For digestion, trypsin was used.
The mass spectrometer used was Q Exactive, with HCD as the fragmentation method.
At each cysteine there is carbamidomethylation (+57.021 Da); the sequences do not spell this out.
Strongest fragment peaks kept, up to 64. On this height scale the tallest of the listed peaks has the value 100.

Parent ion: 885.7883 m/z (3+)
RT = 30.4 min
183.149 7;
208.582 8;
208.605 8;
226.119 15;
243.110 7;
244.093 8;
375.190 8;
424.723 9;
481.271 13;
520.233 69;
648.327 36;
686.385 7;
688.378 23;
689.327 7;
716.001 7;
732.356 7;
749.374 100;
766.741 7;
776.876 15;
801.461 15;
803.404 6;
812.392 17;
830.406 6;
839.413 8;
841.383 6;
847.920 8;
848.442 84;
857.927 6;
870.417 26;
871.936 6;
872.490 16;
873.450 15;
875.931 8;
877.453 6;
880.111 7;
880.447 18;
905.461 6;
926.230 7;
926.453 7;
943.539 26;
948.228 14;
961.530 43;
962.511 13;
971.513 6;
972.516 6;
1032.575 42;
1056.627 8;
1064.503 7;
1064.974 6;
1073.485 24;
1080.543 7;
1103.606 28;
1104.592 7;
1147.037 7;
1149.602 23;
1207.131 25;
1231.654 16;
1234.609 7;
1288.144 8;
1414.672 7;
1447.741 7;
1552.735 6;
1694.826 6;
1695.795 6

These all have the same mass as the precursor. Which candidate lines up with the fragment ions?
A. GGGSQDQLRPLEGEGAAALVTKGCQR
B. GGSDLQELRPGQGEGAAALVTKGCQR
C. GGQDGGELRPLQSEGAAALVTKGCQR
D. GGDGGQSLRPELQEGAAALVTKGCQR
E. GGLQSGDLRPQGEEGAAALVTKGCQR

Chosen: C (GGQDGGELRPLQSEGAAALVTKGCQR). Count the b and y ions that match: 16 for A, 16 for B, 23 for C, 16 for D and 16 for E.

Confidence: 0.90
Peak annotations: 749.374 -> y6, 848.442 -> y7, 520.233 -> y4, 961.530 -> y8, 1032.575 -> y9, 648.327 -> y5, 1103.606 -> y10, 870.417 -> b9, 1207.131 -> y23++, 1149.602 -> y22++, 880.447 -> precursor-NH3+++ M+1, 812.392 -> b17++, 1231.654 -> y12, 776.876 -> b16++, 962.511 -> y18-H2O++, 481.271 -> y8++, 424.723 -> y7++, 847.920 -> b18++, 375.190 -> y6++, 244.093 -> internal-QD, 1080.543 -> b11, 880.111 -> precursor-NH3+++, 243.110 -> b3, 732.356 -> y6-NH3, 1447.741 -> y14, 1552.735 -> b16, 1694.826 -> b18, 971.513 -> y18++